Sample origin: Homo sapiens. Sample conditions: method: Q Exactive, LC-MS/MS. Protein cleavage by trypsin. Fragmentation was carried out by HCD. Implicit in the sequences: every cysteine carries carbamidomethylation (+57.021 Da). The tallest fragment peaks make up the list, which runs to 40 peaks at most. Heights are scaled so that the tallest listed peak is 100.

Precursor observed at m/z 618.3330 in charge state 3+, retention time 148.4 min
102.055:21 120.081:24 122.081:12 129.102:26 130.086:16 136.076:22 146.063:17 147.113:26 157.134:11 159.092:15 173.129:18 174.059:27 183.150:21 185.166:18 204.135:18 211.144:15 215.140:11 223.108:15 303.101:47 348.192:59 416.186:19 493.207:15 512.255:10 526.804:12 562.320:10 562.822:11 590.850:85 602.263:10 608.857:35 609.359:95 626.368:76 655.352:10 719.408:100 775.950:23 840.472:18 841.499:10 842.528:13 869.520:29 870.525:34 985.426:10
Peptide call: [+42.0106]-MELWAPQRLPQTRGK
Estimated probability: 0.99
Other candidates: none
PTMs: acetylation on the N-terminus
Calculated mass: 1851.9778 Da
Mass error: -0.3 ppm
Backbone bonds with an ion: 7 of 14
Source protein: Protein transport protein Sec16B (SEC16B, Q96JE7)
Position in protein: 1-15
Species: Homo sapiens
Measured neutral mass: 1851.977 Da
Order not shown by the fragments: P6-R13
Ions assigned: 102.055 = immonium E; 129.102 = y1-H2O; 130.086 = y1-NH3; 146.063 = a1; 147.113 = y1; 159.092 = immonium W; 174.059 = b1; 183.150 = int. LP-CO; 204.135 = y2; 211.144 = int. LP; 303.101 = b2; 416.186 = b3; 590.850 = y10²⁺; 602.263 = b4; 626.368 = y11²⁺; 719.408 = y12²⁺; 775.950 = y13²⁺; 840.472 = y14²⁺